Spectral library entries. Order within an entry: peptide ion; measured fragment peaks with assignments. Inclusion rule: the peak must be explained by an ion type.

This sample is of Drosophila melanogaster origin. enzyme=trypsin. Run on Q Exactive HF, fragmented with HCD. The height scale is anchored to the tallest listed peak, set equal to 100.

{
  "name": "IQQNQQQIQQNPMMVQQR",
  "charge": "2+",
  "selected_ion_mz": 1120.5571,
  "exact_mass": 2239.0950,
  "mz_values": [101.07,175.12,225.12,242.15,243.11,257.12,303.18,353.19,370.21,371.17,413.23,414.21,431.24,467.22,484.25,498.27,499.22,530.30,595.28,612.31,661.35,722.36,723.34,740.37,792.38,851.40,868.43,872.41,889.44,964.49,981.51,986.45,1003.48,1114.51,1131.54,1242.58,1259.60,1372.68,1483.72,1500.74,1628.80],
  "intensity_values": [10.4,22.8,6.0,26.5,19.6,15.8,20.5,4.6,14.4,23.0,5.2,7.0,62.0,4.6,11.1,4.7,17.6,40.0,15.1,18.6,25.7,5.4,18.4,12.3,5.6,15.8,10.8,5.7,100.0,7.7,7.6,4.4,43.3,6.3,28.0,13.8,53.3,30.9,5.6,19.0,10.6],
  "annotation": ["Q immonium","y1","b2-NH3","b2","internal QN","internal QQ","y2","b3-NH3","b3","internal QQN","y3-H2O","y3-NH3","y3","b4-NH3","b4","internal QQQI","internal QQNQ","y4","b5-NH3","b5","y5","b6-H2O","b6-NH3","b6","y6","b7-NH3","b7","y7-NH3","y7","b8-NH3","b8","y8-NH3","y8","y9-NH3","y9","y10-NH3","y10","y11","y12-NH3","y12","y13"]
}
Posterior probability: 99%

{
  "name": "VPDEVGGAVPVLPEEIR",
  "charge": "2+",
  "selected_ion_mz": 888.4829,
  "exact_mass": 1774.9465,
  "mz_values": [169.13,175.12,197.13,284.16,285.16,288.20,312.16,342.13,413.20,441.20,512.27,540.27,643.34,697.35,725.34,756.43,824.42,952.55,1179.67,1236.70],
  "intensity_values": [9.5,28.6,10.8,24.2,9.5,13.5,10.0,39.3,16.1,54.1,17.1,10.1,23.8,9.0,25.5,7.9,9.3,100.0,13.0,51.1],
  "annotation": ["a2","y1","b2","a3","internal VGGA","y2","b3","internal PDE","a4","b4","a5","b5","y5","a8","b8","y6","b9","y8","y11","y12"]
}
Posterior probability: 99%

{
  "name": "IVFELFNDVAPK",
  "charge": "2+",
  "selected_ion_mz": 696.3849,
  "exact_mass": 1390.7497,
  "mz_values": [102.06,120.08,129.10,130.09,147.11,169.10,185.16,213.16,215.14,219.15,225.12,226.15,230.08,233.16,243.13,244.17,247.14,249.12,261.16,262.12,277.12,315.20,329.15,360.23,372.19,376.19,377.15,390.20,400.18,414.27,489.27,529.30,643.34,790.41,903.49,1032.54,1179.61],
  "intensity_values": [10.2,100.0,35.3,6.8,13.7,3.6,79.1,46.0,17.0,6.6,5.7,9.3,4.7,4.7,8.2,36.5,6.5,19.9,4.7,5.7,30.2,24.9,8.4,5.1,3.4,5.0,9.2,12.1,4.8,10.0,6.2,4.0,11.4,20.8,17.3,9.0,15.8],
  "annotation": ["E immonium","F immonium","y1-H2O","y1-NH3","y1","internal AP","a2","b2","internal EL-CO","internal VF-CO","internal EL-H2O","y2-H2O","internal ND","internal LF-CO","internal EL","y2","internal VF","internal FE-CO","internal LF","internal FN","internal FE","y3","internal NDV","b3","internal FEL-H2O","internal VFE","internal FND","internal FEL","internal NDVA","y4","b4","y5","y6","y7","y8","y9","y10"]
}
Posterior probability: 99%

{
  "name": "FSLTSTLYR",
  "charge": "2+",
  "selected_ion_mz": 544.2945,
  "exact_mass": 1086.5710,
  "mz_values": [120.08,136.08,173.13,175.12,187.14,201.12,207.11,215.14,217.10,235.11,321.16,330.18,338.18,451.27,552.32,639.35,740.39,853.48,922.51,940.51],
  "intensity_values": [100.0,12.1,9.2,14.2,73.6,5.3,27.7,27.4,7.1,13.7,4.1,5.5,3.7,3.9,8.7,25.2,38.3,24.7,3.2,19.6],
  "annotation": ["F immonium","Y immonium","internal SL-CO","y1","internal LT-CO","internal SL","a2","internal LT","b2-H2O","b2","y2-NH3","b3-H2O","y2","y3","y4","y5","y6","y7","y8-H2O","y8"]
}
Posterior probability: 99%